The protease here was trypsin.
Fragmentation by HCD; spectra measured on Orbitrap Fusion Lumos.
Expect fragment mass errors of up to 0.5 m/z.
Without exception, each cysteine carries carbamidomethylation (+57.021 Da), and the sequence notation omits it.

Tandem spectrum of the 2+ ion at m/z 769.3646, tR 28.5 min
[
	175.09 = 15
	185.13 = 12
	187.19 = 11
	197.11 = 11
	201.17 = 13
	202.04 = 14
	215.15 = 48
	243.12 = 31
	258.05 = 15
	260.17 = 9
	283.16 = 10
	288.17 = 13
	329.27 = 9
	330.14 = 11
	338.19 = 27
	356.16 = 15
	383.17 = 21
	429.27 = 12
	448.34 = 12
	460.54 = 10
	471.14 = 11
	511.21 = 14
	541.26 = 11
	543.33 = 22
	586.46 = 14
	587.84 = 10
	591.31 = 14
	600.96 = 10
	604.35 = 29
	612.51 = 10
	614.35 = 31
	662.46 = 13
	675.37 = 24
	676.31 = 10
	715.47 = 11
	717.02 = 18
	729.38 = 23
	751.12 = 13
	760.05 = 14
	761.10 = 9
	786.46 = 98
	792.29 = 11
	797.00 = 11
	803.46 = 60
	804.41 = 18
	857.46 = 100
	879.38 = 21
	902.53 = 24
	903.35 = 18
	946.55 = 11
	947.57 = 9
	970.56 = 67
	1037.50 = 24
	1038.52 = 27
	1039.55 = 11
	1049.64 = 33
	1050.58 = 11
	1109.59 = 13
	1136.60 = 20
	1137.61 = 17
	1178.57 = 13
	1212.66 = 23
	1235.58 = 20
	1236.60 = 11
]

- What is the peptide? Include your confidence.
  1) SNTGEFVQAGVSADR - 99%

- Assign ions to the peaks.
  * 786.46 = y8-NH3+
* 803.46 = y8+
* 1049.64 = y10+
* 604.35 = y6+
* 338.19 = y7++
* 675.37 = y7+
* 902.53 = y9+
* 1235.58 = y12+
* 804.41 = y8+ iso1
* 175.09 = y1+
* 202.04 = b2+
* 1178.57 = y11+
* 448.34 = y4+
* 185.13 = b2-NH3+
* 471.14 = b5-H2O+
* 1236.60 = y12+ iso1
* 1050.58 = y10+ iso1
* 676.31 = y7+ iso1

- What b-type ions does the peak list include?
  b2.

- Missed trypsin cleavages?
  Zero missed sites.

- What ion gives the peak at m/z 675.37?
  The signal at m/z 675.37 corresponds to y7+, namely the last 7 residues (AGVSADR), charge 1+.

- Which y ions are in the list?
  y1, y4, y6, y7, y8, y9, y10, y11 and y12.